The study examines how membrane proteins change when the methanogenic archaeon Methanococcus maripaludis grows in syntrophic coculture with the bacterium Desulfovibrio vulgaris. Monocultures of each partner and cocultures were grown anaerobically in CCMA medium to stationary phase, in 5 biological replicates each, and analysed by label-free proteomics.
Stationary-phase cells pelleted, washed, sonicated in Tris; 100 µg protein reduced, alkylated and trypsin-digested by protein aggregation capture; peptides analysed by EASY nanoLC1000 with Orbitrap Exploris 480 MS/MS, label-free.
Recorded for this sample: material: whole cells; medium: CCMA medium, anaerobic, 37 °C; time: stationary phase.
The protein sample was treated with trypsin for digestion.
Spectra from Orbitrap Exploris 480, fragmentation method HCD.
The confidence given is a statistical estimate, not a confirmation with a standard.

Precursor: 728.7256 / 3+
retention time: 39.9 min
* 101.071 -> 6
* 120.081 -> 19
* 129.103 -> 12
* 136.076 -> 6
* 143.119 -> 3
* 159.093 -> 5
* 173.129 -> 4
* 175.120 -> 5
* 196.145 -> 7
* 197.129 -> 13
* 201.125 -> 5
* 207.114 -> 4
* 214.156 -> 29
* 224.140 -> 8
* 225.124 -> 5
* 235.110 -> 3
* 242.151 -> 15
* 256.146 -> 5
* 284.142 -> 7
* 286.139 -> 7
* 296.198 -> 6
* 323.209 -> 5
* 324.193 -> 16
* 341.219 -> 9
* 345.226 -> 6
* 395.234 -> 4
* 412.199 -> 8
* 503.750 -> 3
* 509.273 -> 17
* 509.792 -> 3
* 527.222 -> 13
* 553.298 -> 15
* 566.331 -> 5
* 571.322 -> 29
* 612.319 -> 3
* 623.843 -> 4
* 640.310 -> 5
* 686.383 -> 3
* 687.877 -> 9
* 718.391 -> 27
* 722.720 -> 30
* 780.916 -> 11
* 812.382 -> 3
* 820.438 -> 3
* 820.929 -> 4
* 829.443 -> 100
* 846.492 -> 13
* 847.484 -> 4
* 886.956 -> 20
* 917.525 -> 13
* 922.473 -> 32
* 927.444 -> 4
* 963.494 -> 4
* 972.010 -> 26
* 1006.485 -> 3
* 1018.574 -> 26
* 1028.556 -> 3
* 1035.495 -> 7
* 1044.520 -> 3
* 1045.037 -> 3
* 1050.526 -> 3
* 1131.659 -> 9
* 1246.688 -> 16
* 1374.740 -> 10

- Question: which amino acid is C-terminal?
  Arginine, R.

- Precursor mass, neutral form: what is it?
  Using (m/z − 1.00728) × 3, the mass is 2183.155 Da.

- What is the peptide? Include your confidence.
  QLVADPWQDITAKFPEGLR (0.99)

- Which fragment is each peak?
  m/z 101.071: a1
m/z 120.081: imm(F)
m/z 159.093: imm(W)
m/z 175.120: y1
m/z 214.156: a2
m/z 224.140: b2-H2O
m/z 225.124: b2-NH3
m/z 242.151: b2
m/z 256.146: int. PW-CO
m/z 284.142: int. PW
m/z 286.139: int. VAD
m/z 323.209: b3-H2O
m/z 324.193: b3-NH3
m/z 341.219: b3
m/z 345.226: y3
m/z 395.234: b4-NH3
m/z 412.199: int. PWQ
m/z 509.273: b5-H2O
m/z 509.792: y9++
m/z 566.331: y10++
m/z 571.322: y5
m/z 623.843: y11++
m/z 640.310: int. PWQDI
m/z 687.877: y12++
m/z 718.391: y6
m/z 722.720: parent-H2O+++
m/z 780.916: y13++
m/z 820.438: y14-H2O++
m/z 820.929: y14-NH3++
m/z 829.443: y14++
m/z 846.492: y7
m/z 886.956: y15++
m/z 917.525: y8
m/z 922.473: y16++
m/z 963.494: y17-NH3++
m/z 972.010: y17++
m/z 1018.574: y9
m/z 1028.556: y18++
m/z 1035.495: b9-H2O
m/z 1131.659: y10
m/z 1246.688: y11
m/z 1374.740: y12